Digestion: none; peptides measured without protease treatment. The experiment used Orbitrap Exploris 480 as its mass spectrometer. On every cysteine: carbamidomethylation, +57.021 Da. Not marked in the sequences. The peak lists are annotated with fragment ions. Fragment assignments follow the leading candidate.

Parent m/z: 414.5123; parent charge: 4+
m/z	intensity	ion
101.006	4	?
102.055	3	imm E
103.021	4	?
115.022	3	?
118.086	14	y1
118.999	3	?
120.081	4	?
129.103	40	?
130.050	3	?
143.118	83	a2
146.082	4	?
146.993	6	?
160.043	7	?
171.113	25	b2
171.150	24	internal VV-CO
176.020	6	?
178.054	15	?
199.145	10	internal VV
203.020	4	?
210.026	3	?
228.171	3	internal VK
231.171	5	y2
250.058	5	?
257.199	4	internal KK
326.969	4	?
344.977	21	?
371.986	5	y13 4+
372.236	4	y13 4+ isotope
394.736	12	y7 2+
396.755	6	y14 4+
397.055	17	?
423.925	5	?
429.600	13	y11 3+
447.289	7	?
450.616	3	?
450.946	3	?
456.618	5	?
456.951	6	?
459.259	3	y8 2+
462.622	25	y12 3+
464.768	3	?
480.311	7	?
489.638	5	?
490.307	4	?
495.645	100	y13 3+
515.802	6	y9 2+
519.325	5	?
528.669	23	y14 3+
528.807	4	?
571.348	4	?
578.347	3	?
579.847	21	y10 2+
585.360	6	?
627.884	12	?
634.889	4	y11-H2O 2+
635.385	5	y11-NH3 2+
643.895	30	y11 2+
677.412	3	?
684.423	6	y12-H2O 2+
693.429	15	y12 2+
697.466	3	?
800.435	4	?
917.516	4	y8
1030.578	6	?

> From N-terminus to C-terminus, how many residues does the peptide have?
Residues: 15.

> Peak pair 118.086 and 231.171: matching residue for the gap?
The gap comes to 113.085. The residue that fits is leucine or isoleucine (L/I), residue mass 113.084.

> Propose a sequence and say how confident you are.
AVVVKKIETRDGKLV - 0.99